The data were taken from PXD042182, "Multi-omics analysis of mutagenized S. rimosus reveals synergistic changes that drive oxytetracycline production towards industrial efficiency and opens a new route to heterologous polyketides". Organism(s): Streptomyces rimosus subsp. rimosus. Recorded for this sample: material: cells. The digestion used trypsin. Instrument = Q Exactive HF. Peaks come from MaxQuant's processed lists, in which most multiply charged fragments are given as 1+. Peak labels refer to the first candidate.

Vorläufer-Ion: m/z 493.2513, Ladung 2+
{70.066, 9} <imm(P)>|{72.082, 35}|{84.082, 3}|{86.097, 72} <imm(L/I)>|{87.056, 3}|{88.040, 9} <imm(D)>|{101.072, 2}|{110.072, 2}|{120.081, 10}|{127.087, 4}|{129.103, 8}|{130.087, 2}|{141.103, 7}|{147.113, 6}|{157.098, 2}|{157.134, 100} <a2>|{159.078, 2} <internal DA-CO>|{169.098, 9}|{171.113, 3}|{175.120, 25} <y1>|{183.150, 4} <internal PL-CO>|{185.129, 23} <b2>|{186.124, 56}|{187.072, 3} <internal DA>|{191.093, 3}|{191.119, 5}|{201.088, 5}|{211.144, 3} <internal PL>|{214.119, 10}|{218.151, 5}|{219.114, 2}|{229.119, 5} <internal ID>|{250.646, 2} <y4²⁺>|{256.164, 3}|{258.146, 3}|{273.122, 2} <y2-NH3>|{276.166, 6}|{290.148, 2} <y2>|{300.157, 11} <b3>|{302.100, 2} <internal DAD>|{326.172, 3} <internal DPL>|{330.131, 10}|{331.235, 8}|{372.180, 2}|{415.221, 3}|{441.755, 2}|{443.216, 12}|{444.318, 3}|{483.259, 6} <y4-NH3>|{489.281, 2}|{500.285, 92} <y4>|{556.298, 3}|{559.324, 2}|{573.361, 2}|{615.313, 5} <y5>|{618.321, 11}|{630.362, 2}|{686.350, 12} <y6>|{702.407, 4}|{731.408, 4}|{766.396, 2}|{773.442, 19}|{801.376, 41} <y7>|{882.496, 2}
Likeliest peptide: AIDADPLDR - high
Modifications: none
Theoretical neutral mass: 984.4876 Da
Precursor error: +0.4 ppm
Share of listed intensity explained: 60%
Protein match: Acyl-CoA dehydrogenase, middle domain (SRIMR7_00525, A0ABY3YSB8)
Location: 248-256
Protein's organism: Streptomyces rimosus
Order not fixed by the main ion series: A1-I2, P6-L7